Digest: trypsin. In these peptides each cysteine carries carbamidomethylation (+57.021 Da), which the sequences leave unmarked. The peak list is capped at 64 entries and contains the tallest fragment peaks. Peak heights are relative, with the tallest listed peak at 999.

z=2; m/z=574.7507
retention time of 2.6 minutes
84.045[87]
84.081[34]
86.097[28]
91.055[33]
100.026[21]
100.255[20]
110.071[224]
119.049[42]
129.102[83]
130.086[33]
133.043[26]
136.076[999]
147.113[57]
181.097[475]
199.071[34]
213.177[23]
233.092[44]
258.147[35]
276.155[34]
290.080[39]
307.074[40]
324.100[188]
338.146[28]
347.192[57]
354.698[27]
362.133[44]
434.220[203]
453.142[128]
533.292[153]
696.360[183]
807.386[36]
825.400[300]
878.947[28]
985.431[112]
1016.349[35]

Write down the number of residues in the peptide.
It has 9 residues.

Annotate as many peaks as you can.
147.113 y1
276.155 y2
347.192 y3
434.220 y4
533.292 y5
696.360 y6
825.400 y7
985.431 y8
324.100 b2
453.142 b3
129.102 y1-H2O
130.086 y1-NH3
258.147 y2-H2O
807.386 y7-H2O
290.080 internal CE
84.045 imm. E-H2O
84.081 imm. K-NH3
133.043 imm. C(cam)
136.076 imm. Y

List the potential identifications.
{"YCEYVSAEK": "almost certain"}

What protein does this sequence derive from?
GDP-L-fucose synthase (fcl, A0AB36KGJ4, Helicobacter pylori), residues 146 to 154; the same sequence is also encoded elsewhere (other genes: 2).

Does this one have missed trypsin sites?
No missed cleavages.

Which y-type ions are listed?
y1, y2, y3, y4, y5, y6, y7 and y8.

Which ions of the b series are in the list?
b2 and b3.